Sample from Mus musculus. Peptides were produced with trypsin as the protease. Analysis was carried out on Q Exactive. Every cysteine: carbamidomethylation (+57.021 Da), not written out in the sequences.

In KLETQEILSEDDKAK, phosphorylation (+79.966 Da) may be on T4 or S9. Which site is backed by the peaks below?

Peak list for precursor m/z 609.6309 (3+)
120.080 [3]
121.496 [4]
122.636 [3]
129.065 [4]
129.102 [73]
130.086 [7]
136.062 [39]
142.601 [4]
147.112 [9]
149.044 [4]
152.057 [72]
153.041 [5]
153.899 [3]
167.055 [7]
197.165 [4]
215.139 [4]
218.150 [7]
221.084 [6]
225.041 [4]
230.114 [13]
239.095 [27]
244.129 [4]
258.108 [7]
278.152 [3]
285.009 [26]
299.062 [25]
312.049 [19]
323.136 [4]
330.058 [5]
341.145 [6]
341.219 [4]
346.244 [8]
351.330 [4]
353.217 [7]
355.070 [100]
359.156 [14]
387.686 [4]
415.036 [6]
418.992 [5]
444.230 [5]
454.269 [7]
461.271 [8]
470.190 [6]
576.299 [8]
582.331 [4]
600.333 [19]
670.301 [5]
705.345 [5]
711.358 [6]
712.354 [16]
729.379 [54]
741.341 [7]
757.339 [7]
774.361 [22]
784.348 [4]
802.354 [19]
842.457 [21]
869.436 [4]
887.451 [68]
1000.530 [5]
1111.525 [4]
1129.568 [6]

The evidence from b(5) at 600.333, b(6) at 729.379 and b(7) at 842.457 fits S9 and not T4. KLETQEILS[+79.9663]EDDKAK, modified at S9.

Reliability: 0.99
Identified fragments: 129.102 y(1)-18, 130.086 y(1)-17, 147.112 y(1), 218.150 y(2), 341.145 int ETQ-18, 346.244 y(3), 353.217 b(3)-18, 359.156 int ETQ, 387.686 y(7)-98^2, 444.230 y(8)-98^2, 454.269 b(4)-18, 461.271 y(4), 576.299 y(5), 582.331 b(5)-18, 600.333 b(5), 705.345 y(6), 711.358 b(6)-18, 712.354 b(6)-17, 729.379 b(6), 774.361 y(7)-98, 784.348 y(13)-18^2, 842.457 b(7), 887.451 y(8)-98, 1000.530 y(9)-98, 1129.568 y(10)-98